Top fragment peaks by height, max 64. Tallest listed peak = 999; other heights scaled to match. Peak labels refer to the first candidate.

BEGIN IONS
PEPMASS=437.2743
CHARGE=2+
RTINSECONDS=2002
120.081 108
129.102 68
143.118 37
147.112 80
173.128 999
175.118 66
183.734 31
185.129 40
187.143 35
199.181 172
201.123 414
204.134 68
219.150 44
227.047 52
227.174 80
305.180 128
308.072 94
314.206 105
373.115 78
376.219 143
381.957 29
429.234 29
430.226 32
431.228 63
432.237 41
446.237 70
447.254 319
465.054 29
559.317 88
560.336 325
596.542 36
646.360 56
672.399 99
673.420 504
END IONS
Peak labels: 147.112 is y1 +K | 204.134 is y2 +G | 305.180 is y3 +T | 376.219 is y4 +A | 447.254 is y5 +A | 560.336 is y6 +L | 673.420 is y7 +L | 201.123 is b2 +SL | 314.206 is b3 +L | 129.102 is y1-H2O | 430.226 is y5-NH3 | 173.128 is a2 | 185.129 is int LA | 199.181 is int LL-CO | 227.174 is int LL
Putative peptide: SLLLAATGK
Certainty: very high
Also possible: none
Chemical formula: C39H72N10O12
Calculated mass: 872.5331 Da
Matched intensity: 76%
Bond coverage: 7 of 8
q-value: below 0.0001
Protein: Suppressor of spindle checkpoint defect 1 (such-1, Q95Q00)
Position in protein: 607-615

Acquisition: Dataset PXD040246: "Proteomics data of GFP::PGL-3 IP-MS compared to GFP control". Organism of origin: Caenorhabditis elegans. Sample details: material: embryos; treatment: heat stress (26 °C); extract: GFP-Trap immunoprecipitation. The peptides come from proteins digested with trypsin. Instrument: Orbitrap Exploris 480 (fragmentation by HCD).